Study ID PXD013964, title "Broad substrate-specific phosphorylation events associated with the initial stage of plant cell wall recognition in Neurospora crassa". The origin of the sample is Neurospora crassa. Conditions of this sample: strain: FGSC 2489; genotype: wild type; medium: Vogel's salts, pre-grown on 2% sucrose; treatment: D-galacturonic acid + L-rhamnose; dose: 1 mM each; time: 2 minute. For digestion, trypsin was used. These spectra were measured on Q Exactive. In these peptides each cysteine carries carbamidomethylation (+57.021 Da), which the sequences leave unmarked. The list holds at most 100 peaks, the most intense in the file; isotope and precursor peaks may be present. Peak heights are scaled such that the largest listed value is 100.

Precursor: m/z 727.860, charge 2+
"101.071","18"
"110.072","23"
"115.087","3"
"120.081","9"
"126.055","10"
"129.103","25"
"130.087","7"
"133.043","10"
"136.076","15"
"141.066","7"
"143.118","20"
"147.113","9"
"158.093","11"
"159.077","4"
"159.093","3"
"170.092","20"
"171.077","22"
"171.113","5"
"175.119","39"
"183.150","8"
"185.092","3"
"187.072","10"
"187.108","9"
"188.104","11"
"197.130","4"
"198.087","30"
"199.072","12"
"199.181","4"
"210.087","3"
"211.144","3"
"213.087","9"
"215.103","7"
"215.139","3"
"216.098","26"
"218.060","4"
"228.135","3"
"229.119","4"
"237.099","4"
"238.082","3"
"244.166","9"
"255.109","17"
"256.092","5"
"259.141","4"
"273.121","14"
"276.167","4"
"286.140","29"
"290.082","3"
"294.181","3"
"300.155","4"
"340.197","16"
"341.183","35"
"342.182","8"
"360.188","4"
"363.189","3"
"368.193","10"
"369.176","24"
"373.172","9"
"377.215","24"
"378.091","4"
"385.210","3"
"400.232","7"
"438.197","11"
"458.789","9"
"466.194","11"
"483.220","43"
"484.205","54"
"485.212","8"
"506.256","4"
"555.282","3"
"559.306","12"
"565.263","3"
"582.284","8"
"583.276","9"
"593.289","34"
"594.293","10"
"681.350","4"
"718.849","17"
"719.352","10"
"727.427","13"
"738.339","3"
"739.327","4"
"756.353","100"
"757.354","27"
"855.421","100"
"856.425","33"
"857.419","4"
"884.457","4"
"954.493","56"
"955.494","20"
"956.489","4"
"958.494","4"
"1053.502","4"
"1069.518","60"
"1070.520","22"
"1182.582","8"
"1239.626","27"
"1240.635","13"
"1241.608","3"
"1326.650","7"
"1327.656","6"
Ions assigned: y1 175.119, y2 276.167, y3 377.215, y4 506.256, y5 593.289, y6 756.353, y7 855.421, y8 954.493, y9 1069.518, y11 1239.626, y12 1326.650, b2 216.098, b3 273.121, y1-NH3 158.093, y2-NH3 259.141, y3-NH3 360.188, y6-H2O 738.339, y6-NH3 739.327, b2-H2O 198.087, b2-NH3 199.072, b3-H2O 255.109, b3-NH3 256.092, b4-H2O 368.193, b4-NH3 369.176, b5-H2O 483.220, b5-NH3 484.205, b6-H2O 582.284, b6-NH3 583.276, a1 101.071, a2 188.104, p-H2O(2+) 718.849, GL-CO internal 143.118, GL internal 171.113, DV-CO internal 187.108, DV internal 215.103, LD internal 229.119, GLD internal 286.140, SGLD internal 373.172, GLDV internal 385.210, imm Y 136.076, b5-NH3 iso1 485.212, y5 iso1 594.293, p-H2O(2+) iso1 719.352, y6 iso1 757.354, y7 iso1 856.425, y8 iso1 955.494, y8 iso2 956.489, y9 iso1 1070.520, y11 iso1 1240.635, y12 iso1 1327.656
Call: QSGLDVVYSETTR (confident)
Modifications: none
Chemical formula: C61H99N17O24
Calculated mass: 1453.7049 Da
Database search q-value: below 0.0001
Protein match: Pre-mRNA splicing factor (NCU07069, Q7S6F4)
Position in protein: 126-138
Protein's organism: Neurospora crassa
Measured neutral mass: 1453.705 Da
Stretches of unproven order: none